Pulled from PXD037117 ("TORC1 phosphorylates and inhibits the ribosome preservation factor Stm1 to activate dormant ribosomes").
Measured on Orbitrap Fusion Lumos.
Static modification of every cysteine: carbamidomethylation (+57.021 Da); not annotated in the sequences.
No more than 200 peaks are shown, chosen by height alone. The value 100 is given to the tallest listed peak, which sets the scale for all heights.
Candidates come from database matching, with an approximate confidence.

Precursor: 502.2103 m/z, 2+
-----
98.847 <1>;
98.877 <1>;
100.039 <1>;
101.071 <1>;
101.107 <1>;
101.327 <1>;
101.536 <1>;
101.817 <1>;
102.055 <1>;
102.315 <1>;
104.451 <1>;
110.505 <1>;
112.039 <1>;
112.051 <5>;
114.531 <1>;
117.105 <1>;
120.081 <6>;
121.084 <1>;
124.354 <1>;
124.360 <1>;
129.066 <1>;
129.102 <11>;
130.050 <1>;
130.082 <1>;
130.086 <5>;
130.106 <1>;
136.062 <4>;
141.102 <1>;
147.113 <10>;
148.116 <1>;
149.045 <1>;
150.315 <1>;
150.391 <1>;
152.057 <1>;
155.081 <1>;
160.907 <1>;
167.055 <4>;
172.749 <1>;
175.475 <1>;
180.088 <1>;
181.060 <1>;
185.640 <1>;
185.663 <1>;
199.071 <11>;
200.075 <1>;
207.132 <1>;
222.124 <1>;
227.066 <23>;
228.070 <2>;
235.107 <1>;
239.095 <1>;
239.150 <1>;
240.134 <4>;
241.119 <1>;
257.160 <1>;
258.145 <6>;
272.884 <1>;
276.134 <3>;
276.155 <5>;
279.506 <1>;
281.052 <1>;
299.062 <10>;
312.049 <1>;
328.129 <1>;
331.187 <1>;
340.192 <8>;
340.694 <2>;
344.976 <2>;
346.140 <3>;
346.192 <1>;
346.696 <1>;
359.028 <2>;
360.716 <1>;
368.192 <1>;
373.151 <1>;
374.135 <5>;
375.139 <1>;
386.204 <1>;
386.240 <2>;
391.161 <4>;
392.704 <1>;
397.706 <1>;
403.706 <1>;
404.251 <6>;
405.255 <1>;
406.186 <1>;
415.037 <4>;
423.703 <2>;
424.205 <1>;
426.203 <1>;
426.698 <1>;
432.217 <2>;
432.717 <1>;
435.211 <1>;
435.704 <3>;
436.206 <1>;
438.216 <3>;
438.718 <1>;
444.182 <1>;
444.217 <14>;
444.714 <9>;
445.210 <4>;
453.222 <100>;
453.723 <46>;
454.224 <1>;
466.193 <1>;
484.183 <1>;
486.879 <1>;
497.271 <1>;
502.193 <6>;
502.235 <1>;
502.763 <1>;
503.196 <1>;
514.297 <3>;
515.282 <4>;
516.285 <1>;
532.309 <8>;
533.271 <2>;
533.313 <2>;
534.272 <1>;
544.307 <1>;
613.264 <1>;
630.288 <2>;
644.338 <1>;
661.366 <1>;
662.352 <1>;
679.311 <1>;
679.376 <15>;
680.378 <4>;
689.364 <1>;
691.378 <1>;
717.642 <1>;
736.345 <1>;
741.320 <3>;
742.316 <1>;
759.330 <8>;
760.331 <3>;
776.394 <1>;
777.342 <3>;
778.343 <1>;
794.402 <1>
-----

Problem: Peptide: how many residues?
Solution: Residues: 7.

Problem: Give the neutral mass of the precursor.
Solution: 1002.406 Da [(m/z − 1.00728) × 2].

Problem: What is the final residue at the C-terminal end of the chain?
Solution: K, lysine.

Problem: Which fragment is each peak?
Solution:
- 101.071: immonium Q
- 101.107: immonium K
- 102.055: immonium E
- 120.081: immonium F
- 121.084: immonium F iso1
- 129.102: y1-18
- 130.086: y1-17
- 147.113: y1
- 148.116: y1 iso1
- 227.066: b2-98
- 228.070: b2-98 iso1
- 257.160: internal QK
- 258.145: y2-18
- 276.134: internal FQ
- 276.155: y2
- 331.187: y5-18^2
- 340.192: y5^2
- 340.694: y5^2 iso1
- 368.192: internal QKE-18
- 374.135: b3-98
- 375.139: b3-98 iso1
- 386.204: internal QKE
- 386.240: y3-18
- 391.161: internal DFQ
- 397.706: y6^2
- 404.251: y3
- 405.255: y3 iso1
- 453.222: p-98^2
- 453.723: p-98^2 iso1
- 454.224: p-98^2 iso2
- 514.297: y4-18
- 515.282: y4-17
- 516.285: y4-17 iso1
- 532.309: y4
- 533.271: internal FQKE
- 533.313: y4 iso1
- 534.272: internal FQKE iso1
- 630.288: b5-98
- 661.366: y5-18
- 662.352: y5-17
- 679.376: y5
- 680.378: y5 iso1
- 759.330: b6-98
- 760.331: b6-98 iso1
- 776.394: y6-18
- 794.402: y6

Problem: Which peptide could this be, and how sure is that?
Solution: (ac)-S(ph)DFQKEK - firm, 99%